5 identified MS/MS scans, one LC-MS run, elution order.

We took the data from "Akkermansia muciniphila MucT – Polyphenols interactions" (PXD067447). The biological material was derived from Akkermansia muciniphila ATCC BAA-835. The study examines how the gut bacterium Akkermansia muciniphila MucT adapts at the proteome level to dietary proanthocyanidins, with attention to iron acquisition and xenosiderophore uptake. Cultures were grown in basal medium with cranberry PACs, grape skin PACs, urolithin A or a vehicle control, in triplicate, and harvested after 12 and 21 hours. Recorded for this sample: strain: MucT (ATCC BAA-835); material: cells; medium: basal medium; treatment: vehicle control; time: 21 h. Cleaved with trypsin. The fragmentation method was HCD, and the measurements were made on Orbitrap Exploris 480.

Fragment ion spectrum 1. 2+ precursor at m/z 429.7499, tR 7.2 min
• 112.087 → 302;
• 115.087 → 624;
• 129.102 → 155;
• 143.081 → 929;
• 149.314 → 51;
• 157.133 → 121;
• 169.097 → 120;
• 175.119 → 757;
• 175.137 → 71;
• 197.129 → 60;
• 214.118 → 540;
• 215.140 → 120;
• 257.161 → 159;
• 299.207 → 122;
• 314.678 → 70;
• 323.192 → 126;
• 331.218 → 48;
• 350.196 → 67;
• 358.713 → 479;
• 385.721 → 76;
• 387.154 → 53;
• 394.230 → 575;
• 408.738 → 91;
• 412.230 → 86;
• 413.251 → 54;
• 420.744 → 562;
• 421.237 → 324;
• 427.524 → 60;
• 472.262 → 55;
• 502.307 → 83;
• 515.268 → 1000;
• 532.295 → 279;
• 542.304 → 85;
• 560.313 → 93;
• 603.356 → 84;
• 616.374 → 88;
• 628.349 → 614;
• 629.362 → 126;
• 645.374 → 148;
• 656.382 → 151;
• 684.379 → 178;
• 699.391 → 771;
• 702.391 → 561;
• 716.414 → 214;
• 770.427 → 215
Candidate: AAALSNRR
Estimated confidence: confident
Assignments:
imm R-NH3: 112.087
a2: 115.087
b2: 143.081
y1: 175.119
b3: 214.118
y5-NH3++: 314.678
y5++: 323.192
y2: 331.218
y6-NH3++: 350.196
y6++: 358.713
y7++: 394.230
precursor-H2O++: 420.744
precursor-NH3++: 421.237
y4-NH3: 515.268
y4: 532.295
y5-NH3: 628.349
y5: 645.374
a7: 656.382
b7: 684.379
y6-NH3: 699.391
y6: 716.414
y7-NH3: 770.427

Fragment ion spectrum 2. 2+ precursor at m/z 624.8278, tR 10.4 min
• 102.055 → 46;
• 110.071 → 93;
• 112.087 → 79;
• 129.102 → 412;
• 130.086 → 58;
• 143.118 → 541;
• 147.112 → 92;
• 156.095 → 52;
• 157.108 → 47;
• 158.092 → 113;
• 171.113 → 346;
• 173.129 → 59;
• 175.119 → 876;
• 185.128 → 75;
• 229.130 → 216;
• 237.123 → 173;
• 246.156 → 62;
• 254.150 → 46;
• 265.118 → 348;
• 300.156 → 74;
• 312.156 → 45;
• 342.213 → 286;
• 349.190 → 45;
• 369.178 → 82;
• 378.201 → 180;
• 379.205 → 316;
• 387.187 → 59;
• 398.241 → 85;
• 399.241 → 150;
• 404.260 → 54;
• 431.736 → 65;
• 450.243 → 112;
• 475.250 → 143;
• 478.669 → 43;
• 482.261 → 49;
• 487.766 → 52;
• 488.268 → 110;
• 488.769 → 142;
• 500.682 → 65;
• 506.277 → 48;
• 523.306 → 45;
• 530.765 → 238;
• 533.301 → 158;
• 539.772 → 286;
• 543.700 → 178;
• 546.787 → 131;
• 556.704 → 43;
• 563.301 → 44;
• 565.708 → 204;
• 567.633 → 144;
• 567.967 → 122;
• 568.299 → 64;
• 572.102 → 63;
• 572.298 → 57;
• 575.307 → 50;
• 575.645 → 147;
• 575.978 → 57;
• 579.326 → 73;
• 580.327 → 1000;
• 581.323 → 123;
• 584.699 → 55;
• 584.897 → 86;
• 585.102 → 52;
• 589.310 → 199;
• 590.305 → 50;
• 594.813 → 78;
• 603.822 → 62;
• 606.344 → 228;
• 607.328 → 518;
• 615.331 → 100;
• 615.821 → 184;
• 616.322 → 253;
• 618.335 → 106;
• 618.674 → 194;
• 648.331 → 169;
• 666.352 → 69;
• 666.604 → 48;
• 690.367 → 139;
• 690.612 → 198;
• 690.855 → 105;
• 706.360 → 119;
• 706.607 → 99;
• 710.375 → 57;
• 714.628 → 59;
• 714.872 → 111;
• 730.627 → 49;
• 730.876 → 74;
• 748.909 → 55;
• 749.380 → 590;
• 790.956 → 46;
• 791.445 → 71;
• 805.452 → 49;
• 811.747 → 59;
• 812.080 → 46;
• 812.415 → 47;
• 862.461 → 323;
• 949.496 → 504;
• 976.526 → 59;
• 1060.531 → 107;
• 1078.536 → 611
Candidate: AVESLTDEKTR
Estimated confidence: confident
Assignments:
imm E: 102.055
imm R-NH3: 112.087
a2: 143.118
y1-H2O: 157.108
y1-NH3: 158.092
b2: 171.113
y1: 175.119
b3: 300.156
b4-H2O: 369.178
b4: 387.187
y3: 404.260
y7++: 431.736
y8++: 475.250
b5-H2O: 482.261
y9-H2O++: 530.765
y4: 533.301
y9++: 539.772
y10++: 589.310
precursor-H2O++: 615.821
precursor-H2O++ M+1: 616.322
y5: 648.331
y6: 749.380
y7: 862.461
y8: 949.496
y9-H2O: 1060.531
y9: 1078.536

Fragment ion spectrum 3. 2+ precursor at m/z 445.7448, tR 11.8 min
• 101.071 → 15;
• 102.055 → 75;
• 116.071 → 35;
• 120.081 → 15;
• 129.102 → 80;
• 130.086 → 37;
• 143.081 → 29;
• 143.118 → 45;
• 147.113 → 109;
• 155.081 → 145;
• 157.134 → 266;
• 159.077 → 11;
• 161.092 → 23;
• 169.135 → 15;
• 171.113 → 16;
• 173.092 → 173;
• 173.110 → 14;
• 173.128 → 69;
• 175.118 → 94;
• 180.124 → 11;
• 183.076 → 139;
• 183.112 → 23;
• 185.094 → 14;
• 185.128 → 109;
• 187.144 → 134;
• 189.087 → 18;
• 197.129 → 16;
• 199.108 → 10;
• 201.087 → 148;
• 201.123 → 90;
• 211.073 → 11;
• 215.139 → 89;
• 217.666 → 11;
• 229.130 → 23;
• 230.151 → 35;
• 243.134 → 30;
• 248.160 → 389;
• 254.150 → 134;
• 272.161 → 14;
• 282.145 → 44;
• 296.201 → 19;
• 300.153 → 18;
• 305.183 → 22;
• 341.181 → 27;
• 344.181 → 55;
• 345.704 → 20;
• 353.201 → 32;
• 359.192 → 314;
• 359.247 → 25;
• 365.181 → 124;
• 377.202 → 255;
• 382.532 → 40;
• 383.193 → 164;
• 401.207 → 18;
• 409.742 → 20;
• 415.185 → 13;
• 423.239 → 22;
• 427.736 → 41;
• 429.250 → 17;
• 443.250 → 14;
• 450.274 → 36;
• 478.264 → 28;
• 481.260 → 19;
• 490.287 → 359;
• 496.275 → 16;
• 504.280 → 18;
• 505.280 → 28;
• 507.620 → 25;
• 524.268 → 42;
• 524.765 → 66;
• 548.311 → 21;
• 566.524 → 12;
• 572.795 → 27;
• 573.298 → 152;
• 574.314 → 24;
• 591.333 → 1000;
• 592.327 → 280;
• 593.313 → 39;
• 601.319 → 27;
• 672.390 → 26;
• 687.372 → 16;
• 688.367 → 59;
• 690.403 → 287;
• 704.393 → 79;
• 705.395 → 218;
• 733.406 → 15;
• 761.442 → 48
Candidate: EAVTIETK
Estimated confidence: confident
Assignments:
a1: 102.055
y1-H2O: 129.102
y1-NH3: 130.086
AV-CO internal: 143.118
y1: 147.113
AV internal: 171.113
a2: 173.092
VT-CO internal: 173.128
b2-H2O: 183.076
VT-H2O internal: 183.112
TI-CO internal: 187.144
TI-H2O internal: 197.129
b2: 201.087
VT internal: 201.123
TI internal: 215.139
y2-H2O: 230.151
IE internal: 243.134
y2: 248.160
a3: 272.161
b3-H2O: 282.145
b3: 300.153
TIE internal: 344.181
y6++: 345.704
y3-H2O: 359.192
y3: 377.202
b4-H2O: 383.193
b4: 401.207
VTIE internal: 443.250
y4: 490.287
b5-H2O: 496.275
y5-NH3: 574.314
y5: 591.333
y6-H2O: 672.390
y6: 690.403
y7: 761.442

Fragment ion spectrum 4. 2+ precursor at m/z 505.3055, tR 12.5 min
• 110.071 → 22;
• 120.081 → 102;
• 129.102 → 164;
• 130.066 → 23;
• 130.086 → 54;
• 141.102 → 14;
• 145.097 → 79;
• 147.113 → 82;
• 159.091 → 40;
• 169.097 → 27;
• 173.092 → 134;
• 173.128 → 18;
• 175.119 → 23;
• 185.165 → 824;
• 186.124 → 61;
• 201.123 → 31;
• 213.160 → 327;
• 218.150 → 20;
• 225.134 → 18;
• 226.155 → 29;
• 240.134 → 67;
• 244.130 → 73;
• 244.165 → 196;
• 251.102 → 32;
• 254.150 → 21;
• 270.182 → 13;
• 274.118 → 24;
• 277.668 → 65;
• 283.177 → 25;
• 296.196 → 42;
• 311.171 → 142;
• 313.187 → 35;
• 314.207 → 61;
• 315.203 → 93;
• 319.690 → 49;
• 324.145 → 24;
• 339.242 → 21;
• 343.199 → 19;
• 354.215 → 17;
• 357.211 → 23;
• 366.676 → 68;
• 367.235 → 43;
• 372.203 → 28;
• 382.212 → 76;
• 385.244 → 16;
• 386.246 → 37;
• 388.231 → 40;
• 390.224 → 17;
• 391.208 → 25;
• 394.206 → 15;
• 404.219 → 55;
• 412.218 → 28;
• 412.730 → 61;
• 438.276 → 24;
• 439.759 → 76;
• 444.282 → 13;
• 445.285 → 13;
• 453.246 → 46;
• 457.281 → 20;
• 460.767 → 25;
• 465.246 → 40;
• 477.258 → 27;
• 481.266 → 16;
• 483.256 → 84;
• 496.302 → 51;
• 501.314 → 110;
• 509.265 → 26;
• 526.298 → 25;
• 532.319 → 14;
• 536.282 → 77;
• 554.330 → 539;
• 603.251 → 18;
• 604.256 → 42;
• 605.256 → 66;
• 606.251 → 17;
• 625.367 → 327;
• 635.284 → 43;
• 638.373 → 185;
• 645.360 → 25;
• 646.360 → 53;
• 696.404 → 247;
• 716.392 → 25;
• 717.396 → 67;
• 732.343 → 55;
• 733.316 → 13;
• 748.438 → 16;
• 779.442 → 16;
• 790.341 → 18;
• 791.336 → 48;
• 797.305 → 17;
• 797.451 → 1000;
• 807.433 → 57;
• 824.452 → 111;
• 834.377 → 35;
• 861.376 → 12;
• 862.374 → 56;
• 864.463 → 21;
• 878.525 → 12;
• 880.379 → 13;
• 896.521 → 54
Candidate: LVTAAPAAAPK
Estimated confidence: confident
Assignments:
y1-H2O: 129.102
y1-NH3: 130.086
AP-CO internal: 141.102
TA-CO internal: 145.097
y1: 147.113
AP internal: 169.097
TA internal: 173.092
VT-CO internal: 173.128
a2: 185.165
VT internal: 201.123
b2: 213.160
y2-H2O: 226.155
AAP internal: 240.134
TAA internal: 244.130
y2: 244.165
y6++: 277.668
b3-H2O: 296.196
AAPA internal: 311.171
y7++: 313.187
b3: 314.207
y3: 315.203
VTAA internal: 343.199
b4-H2O: 367.235
b4: 385.244
y9-H2O++: 390.224
b5-H2O: 438.276
y10-H2O++: 439.759
y5: 457.281
precursor-H2O++: 496.302
y6: 554.330
y7: 625.367
y8: 696.404
b9-H2O: 748.438
y9-H2O: 779.442
y9: 797.451
y10: 896.521

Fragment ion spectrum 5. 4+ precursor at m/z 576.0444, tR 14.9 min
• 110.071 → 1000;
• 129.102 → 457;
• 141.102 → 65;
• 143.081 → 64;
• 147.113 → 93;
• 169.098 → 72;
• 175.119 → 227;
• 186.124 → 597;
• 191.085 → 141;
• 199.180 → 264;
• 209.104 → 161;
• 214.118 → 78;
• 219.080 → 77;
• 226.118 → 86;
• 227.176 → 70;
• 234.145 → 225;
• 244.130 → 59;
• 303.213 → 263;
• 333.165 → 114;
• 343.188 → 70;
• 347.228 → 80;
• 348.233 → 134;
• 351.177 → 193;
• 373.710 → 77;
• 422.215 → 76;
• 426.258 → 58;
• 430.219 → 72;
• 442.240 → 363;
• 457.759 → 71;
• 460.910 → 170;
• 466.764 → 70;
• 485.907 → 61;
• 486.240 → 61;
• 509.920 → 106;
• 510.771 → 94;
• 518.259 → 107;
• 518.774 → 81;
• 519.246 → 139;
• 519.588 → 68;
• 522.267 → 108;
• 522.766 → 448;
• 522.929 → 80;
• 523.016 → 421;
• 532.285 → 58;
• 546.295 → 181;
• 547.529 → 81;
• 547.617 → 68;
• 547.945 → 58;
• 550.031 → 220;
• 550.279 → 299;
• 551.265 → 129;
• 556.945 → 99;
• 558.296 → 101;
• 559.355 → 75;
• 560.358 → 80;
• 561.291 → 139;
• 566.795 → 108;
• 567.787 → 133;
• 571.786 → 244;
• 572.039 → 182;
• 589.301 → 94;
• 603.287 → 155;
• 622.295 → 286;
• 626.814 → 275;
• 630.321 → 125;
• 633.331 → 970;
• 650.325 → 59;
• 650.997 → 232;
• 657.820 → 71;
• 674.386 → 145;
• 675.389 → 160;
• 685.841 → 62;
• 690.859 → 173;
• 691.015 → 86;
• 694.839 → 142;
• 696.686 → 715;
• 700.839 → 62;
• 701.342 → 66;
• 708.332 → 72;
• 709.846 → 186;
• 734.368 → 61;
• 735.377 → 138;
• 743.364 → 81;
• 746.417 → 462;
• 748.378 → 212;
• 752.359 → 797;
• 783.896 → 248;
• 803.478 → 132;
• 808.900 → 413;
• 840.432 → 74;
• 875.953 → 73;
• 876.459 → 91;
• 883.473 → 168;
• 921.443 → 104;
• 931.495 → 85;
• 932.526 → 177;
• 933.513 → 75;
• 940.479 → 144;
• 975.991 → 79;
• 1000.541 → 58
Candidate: NVHAEALADKMTHHLSGGEKR
Estimated confidence: confident
Assignments:
imm H: 110.071
y1: 175.119
a2: 186.124
HA internal: 209.104
b2: 214.118
DK internal: 244.130
y2: 303.213
b3-H2O: 333.165
b3: 351.177
y7++: 373.710
b4: 422.215
y8++: 442.240
y12+++: 460.910
y9++: 510.771
b14+++: 519.246
y19++++: 522.766
y14+++: 522.929
y19++++ M+1: 523.016
y5: 546.295
y20++++: 547.529
b5: 551.265
b15+++: 556.945
y10++: 561.291
precursor-NH3++++: 571.786
precursor-NH3++++ M+1: 572.039
b6: 622.295
y11++: 626.814
y6: 633.331
y18+++: 650.997
y12++: 690.859
y19+++: 696.686
b13-H2O++: 700.839
b13-NH3++: 701.342
b13++: 709.846
b7: 735.377
y7: 746.417
y13++: 748.378
y14++: 783.896
y15++: 840.432
y16++: 875.953
y16++ M+1: 876.459
y8: 883.473
b9: 921.443
y17++: 940.479
y18++: 975.991